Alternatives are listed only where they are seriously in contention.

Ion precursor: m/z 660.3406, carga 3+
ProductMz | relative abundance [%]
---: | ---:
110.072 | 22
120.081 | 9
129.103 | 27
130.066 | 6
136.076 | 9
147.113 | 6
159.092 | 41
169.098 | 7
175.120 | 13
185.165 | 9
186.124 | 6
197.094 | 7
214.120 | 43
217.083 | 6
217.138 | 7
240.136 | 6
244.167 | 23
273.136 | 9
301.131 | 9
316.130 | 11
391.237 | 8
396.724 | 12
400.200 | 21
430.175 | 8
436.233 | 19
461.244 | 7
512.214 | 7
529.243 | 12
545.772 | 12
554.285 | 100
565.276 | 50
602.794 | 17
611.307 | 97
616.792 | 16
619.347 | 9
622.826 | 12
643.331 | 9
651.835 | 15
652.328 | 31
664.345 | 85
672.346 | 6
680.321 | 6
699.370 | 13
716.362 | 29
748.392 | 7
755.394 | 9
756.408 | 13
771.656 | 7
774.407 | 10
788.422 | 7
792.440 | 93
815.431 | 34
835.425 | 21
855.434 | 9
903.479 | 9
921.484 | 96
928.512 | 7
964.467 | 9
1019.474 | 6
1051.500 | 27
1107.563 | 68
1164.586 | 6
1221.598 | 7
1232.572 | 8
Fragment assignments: y1 +K = 147.113, y2 +P = 244.167, y3 +F = 391.237, y5 +ID = 619.347, y6 +E = 748.392, y7 +S = 835.425, y8 +E = 964.467, y9 +S = 1051.500, y10 +I = 1164.586, b8 = 716.362, b9 +V = 815.431, b10 +I = 928.512, y1-H2O = 129.103, immonium F = 120.081
Possible identities:
  GGASKSEVVISESEIDFPK [90%]
Chemical formula: C86H139N21O32
Calculated mass: 1977.9895 Da
Error: +5.3 ppm
Bond coverage: 10 of 18
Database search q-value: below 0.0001
Protein match: 2-oxoglutarate oxidoreductase gamma subunit (korG, Q6LXN4)
Residues the ladder does not order: G1-V8, I15-D16

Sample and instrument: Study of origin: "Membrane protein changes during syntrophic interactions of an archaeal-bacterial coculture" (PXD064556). The study covers Nitratidesulfovibrio vulgaris str. Hildenborough and Methanococcus maripaludis S2. The protein sample was treated with trypsin for digestion. How were the spectra acquired? On Orbitrap Exploris 480, using HCD.